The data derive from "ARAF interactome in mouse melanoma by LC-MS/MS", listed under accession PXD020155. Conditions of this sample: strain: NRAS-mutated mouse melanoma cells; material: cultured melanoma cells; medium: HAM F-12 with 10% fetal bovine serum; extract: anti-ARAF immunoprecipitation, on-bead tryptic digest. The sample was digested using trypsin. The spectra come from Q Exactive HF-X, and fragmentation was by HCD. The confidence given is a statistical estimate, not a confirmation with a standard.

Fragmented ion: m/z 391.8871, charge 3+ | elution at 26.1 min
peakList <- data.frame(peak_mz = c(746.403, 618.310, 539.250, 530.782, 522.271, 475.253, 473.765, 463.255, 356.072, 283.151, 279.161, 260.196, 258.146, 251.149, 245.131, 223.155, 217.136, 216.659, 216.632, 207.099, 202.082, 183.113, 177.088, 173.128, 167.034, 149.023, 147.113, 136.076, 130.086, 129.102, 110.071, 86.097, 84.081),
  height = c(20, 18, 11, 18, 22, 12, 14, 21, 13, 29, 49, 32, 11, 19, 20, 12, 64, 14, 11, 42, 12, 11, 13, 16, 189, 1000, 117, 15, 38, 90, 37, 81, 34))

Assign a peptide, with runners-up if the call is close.
LNSIKDVEQK
Confidence in the match: 0.99

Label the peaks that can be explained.
147.11 = y1; 129.10 = y1-H2O; 86.10 = immonium L/I; 130.09 = y1-NH3; 84.08 = immonium K-NH3; 522.27 = y9-NH3++; 746.40 = y6; 530.78 = y9++; 618.31 = y5; 473.77 = y8++; 258.15 = y2-NH3

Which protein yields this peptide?
ATP-binding cassette sub-family E member 1 (Abce1, P61222), residues 580 to 589.

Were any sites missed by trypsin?
Uncut after K5; total 1.

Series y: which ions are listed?
y1, y5, y6, y8 and y9.